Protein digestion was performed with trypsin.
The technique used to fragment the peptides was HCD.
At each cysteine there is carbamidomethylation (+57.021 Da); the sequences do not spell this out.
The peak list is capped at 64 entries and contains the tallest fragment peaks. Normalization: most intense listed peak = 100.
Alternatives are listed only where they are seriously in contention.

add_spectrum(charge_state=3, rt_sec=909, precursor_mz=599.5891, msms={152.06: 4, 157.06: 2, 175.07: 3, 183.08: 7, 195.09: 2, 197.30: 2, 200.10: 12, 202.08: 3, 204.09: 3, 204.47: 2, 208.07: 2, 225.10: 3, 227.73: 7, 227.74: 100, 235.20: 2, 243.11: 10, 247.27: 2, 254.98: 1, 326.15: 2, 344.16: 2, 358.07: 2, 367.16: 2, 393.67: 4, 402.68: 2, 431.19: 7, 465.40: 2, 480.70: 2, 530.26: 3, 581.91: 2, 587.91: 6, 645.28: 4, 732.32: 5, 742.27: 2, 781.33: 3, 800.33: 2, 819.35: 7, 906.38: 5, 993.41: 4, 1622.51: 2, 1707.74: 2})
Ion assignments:
  183.08 b2-NH3
  200.10 b2
  225.10 y2-H2O
  243.11 y2
  326.15 y3-H2O
  344.16 y3
  431.19 y4
  530.26 y5
  645.28 y6
  732.32 y7
  819.35 y8
  906.38 y9
  993.41 y10
Candidate peptides: {"AQTTNSNSSSSSDVSTHS": "99%"}
Calculated monoisotopic mass: 1795.7456 Da | Backbone bonds with an ion: 10 of 17 | Observed mass: 1795.745 Da